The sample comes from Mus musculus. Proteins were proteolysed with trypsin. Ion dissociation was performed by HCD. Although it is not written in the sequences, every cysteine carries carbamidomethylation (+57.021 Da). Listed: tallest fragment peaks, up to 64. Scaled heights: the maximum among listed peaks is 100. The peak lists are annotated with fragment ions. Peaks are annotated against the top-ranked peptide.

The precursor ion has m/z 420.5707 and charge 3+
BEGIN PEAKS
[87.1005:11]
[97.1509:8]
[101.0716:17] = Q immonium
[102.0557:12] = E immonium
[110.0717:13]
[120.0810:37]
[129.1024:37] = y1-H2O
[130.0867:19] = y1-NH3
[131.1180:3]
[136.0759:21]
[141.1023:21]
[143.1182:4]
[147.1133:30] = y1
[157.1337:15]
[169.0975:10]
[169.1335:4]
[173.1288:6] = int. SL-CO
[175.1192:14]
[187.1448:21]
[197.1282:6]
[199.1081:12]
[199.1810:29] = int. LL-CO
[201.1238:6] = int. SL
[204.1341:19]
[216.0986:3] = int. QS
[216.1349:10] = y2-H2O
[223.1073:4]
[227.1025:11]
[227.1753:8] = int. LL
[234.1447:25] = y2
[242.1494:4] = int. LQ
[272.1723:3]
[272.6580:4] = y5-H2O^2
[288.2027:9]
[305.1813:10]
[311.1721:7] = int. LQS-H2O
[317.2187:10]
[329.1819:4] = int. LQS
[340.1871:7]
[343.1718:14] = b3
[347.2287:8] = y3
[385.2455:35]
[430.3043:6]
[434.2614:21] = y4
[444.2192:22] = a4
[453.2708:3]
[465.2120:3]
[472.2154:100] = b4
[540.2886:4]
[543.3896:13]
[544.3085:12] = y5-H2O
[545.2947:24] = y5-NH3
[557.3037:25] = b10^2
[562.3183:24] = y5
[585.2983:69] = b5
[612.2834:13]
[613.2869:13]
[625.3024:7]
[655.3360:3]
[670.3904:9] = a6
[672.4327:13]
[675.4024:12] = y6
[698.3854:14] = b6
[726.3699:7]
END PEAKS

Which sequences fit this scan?
RGEELLQSLSK, probability 99%